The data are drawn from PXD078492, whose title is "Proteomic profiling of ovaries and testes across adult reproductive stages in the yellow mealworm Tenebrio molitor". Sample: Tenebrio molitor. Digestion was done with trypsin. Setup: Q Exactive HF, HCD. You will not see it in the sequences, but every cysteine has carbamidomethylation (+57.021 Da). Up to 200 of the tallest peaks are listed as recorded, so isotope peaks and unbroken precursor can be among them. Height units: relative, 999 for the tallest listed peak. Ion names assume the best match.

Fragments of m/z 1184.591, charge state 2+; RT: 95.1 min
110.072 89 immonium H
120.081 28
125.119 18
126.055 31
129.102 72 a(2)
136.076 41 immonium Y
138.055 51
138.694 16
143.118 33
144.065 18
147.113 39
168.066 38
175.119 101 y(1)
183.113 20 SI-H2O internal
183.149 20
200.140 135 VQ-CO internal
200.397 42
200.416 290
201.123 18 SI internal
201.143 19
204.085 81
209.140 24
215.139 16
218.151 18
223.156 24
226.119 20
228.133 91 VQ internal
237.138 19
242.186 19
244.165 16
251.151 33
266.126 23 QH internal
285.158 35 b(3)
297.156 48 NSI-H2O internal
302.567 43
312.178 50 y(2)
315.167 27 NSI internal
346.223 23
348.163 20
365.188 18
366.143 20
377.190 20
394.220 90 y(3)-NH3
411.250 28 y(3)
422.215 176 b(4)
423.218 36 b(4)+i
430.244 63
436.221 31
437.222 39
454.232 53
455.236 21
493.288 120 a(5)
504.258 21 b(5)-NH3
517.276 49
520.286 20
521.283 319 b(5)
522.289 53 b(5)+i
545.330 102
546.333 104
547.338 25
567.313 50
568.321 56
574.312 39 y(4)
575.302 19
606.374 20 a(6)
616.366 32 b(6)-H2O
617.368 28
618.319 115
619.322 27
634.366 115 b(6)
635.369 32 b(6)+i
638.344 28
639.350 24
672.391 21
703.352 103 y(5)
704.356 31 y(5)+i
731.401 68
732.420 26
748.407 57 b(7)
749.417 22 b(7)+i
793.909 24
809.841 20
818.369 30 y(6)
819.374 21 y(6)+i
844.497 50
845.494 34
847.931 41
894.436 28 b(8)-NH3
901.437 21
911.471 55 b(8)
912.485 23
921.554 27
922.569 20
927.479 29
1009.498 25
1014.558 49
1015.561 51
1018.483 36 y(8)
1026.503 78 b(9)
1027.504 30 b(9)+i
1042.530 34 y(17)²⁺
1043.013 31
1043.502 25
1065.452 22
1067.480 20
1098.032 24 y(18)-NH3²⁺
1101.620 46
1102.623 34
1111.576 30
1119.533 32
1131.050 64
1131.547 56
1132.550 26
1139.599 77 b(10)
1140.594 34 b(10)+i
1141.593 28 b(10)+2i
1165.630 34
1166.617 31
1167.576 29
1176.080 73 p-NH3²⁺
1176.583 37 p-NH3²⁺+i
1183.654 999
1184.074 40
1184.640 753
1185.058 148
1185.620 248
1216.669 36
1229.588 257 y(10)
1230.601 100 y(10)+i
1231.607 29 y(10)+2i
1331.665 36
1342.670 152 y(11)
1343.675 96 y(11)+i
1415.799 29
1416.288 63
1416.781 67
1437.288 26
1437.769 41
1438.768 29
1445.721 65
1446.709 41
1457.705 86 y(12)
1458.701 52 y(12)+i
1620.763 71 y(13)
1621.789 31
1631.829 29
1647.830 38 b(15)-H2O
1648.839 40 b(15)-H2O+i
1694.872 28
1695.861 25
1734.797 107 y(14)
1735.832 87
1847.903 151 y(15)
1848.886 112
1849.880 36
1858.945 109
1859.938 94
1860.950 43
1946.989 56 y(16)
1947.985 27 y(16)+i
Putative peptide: GVQHVINYDLPNSIDEYVHR, near certain
Formula: C105H158N30O33
Calculated mass: 2367.1608 Da
Explained intensity: 39%
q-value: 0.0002
Protein: RNA helicase (GEV33_005288, A0A8J6HPY2)
Protein positions: 129-148
Measured neutral mass: 2367.167 Da